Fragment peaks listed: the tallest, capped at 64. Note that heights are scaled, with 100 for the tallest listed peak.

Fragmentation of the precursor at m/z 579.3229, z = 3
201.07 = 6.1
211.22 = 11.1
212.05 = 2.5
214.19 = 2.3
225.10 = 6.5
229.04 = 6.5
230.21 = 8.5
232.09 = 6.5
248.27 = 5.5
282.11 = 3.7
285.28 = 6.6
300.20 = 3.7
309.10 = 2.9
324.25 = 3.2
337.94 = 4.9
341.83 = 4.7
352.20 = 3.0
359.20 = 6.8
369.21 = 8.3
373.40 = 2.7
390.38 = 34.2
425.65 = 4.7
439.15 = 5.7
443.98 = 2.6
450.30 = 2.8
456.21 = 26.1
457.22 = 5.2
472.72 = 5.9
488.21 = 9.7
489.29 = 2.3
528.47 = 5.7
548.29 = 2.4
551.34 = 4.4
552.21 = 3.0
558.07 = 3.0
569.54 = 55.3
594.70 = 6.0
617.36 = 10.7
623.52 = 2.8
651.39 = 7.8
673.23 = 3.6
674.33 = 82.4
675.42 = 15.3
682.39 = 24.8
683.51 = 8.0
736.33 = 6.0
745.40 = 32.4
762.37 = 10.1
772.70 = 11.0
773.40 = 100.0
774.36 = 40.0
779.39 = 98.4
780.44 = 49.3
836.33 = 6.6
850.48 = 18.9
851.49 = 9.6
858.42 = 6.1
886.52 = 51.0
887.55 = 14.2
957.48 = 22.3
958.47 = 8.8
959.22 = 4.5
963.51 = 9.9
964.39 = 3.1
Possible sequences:
1. [+229.1629]-EEEGVLAPLLSHGR (confidence 99%)
Molecular formula: C73[13C]4H127N20[15N]O24 | Precursor error: +0.1 ppm | Explained intensity: 77% | Bonds covered: 11 of 13 | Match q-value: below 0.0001 | Source protein: AP-1 complex subunit mu-2 (Ap1m2, Q9WVP1) | Protein positions: 41-54 | Protein's organism: Mus musculus | Neutral mass: 1734.947 Da | Order not shown by the fragments: G13-R14
Annotation:
201.07 = 6.1 <unassigned>
211.22 = 11.1 <unassigned>
212.05 = 2.5 <unassigned>
214.19 = 2.3 <unassigned>
225.10 = 6.5 <unassigned>
229.04 = 6.5 <unassigned>
230.21 = 8.5 <unassigned>
232.09 = 6.5 <y2>
248.27 = 5.5 <unassigned>
282.11 = 3.7 <unassigned>
285.28 = 6.6 <unassigned>
300.20 = 3.7 <unassigned>
309.10 = 2.9 <unassigned>
324.25 = 3.2 <unassigned>
337.94 = 4.9 <unassigned>
341.83 = 4.7 <unassigned>
352.20 = 3.0 <y3-NH3>
359.20 = 6.8 <b1>
369.21 = 8.3 <y3>
373.40 = 2.7 <unassigned>
390.38 = 34.2 <y7++>
425.65 = 4.7 <y8++>
439.15 = 5.7 <y4-NH3>
443.98 = 2.6 <unassigned>
450.30 = 2.8 <unassigned>
456.21 = 26.1 <y4>
457.22 = 5.2 <y4 isotope>
472.72 = 5.9 <unassigned>
488.21 = 9.7 <b2>
489.29 = 2.3 <b2 isotope>
528.47 = 5.7 <unassigned>
548.29 = 2.4 <unassigned>
551.34 = 4.4 <unassigned>
552.21 = 3.0 <unassigned>
558.07 = 3.0 <unassigned>
569.54 = 55.3 <unassigned>
594.70 = 6.0 <unassigned>
617.36 = 10.7 <b3>
623.52 = 2.8 <unassigned>
651.39 = 7.8 <unassigned>
673.23 = 3.6 <unassigned>
674.33 = 82.4 <b4>
675.42 = 15.3 <b4 isotope>
682.39 = 24.8 <y6>
683.51 = 8.0 <y6 isotope>
736.33 = 6.0 <unassigned>
745.40 = 32.4 <a5>
762.37 = 10.1 <unassigned>
772.70 = 11.0 <b13-H2O++>
773.40 = 100.0 <b5>
774.36 = 40.0 <b5 isotope>
779.39 = 98.4 <y7>
780.44 = 49.3 <y7 isotope>
836.33 = 6.6 <unassigned>
850.48 = 18.9 <y8>
851.49 = 9.6 <y8 isotope>
858.42 = 6.1 <unassigned>
886.52 = 51.0 <b6>
887.55 = 14.2 <b6 isotope>
957.48 = 22.3 <b7>
958.47 = 8.8 <b7 isotope>
959.22 = 4.5 <unassigned>
963.51 = 9.9 <y9>
964.39 = 3.1 <y9 isotope>

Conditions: The sample was prepared from Mus musculus. Protein digestion was performed with trypsin. Spectra were acquired on Orbitrap Eclipse. The fragment scans are low resolution (about ±0.5 m/z).